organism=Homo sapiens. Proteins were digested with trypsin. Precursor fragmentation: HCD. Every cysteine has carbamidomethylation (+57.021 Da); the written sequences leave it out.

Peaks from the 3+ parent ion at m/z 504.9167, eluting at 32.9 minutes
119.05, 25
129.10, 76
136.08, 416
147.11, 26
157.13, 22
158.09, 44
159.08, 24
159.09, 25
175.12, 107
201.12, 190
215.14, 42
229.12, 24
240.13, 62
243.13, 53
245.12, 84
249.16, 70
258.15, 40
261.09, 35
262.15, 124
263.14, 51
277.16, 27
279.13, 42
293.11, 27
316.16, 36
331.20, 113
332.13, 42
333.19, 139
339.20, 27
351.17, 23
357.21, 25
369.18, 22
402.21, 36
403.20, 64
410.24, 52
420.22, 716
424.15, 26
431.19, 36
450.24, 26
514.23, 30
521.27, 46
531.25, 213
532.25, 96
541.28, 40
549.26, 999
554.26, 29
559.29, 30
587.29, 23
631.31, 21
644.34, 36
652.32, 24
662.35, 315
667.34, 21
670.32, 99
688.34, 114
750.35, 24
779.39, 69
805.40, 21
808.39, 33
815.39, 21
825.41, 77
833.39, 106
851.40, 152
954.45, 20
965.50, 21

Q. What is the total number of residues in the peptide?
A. Length: 13 residues.

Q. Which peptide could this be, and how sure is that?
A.
- EKVAMEYLQ[+0.9840]SASR, probability 99%

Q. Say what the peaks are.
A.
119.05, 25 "none"
129.10, 76 "none"
136.08, 416 "imm Y"
147.11, 26 "none"
157.13, 22 "none"
158.09, 44 "y1-NH3"
159.08, 24 "internal-SA"
159.09, 25 "none"
175.12, 107 "y1"
201.12, 190 "none"
215.14, 42 "internal-LQ[+0.9840]-CO"
229.12, 24 "none"
240.13, 62 "b2-H2O"
243.13, 53 "internal-LQ[+0.9840]"
245.12, 84 "y2-NH3"
249.16, 70 "internal-YL-CO"
258.15, 40 "b2"
261.09, 35 "internal-ME"
262.15, 124 "y2"
263.14, 51 "none"
277.16, 27 "internal-YL"
279.13, 42 "none"
293.11, 27 "internal-EY"
316.16, 36 "y3-NH3"
331.20, 113 "none"
332.13, 42 "internal-AME"
333.19, 139 "y3"
339.20, 27 "b3-H2O"
351.17, 23 "none"
357.21, 25 "b3"
369.18, 22 "none"
402.21, 36 "y4-H2O"
403.20, 64 "y4-NH3"
410.24, 52 "b4-H2O"
420.22, 716 "y4"
424.15, 26 "internal-MEY"
431.19, 36 "internal-VAME"
450.24, 26 "none"
514.23, 30 "none"
521.27, 46 "none"
531.25, 213 "y5-H2O"
532.25, 96 "none"
541.28, 40 "b5-H2O"
549.26, 999 "y5"
554.26, 29 "none"
559.29, 30 "b5"
587.29, 23 "none"
631.31, 21 "none"
644.34, 36 "y6-H2O"
652.32, 24 "none"
662.35, 315 "y6"
667.34, 21 "none"
670.32, 99 "b6-H2O"
688.34, 114 "b6"
750.35, 24 "none"
779.39, 69 "none"
805.40, 21 "none"
808.39, 33 "y7-NH3"
815.39, 21 "none"
825.41, 77 "y7"
833.39, 106 "b7-H2O"
851.40, 152 "b7"
954.45, 20 "y8"
965.50, 21 "none"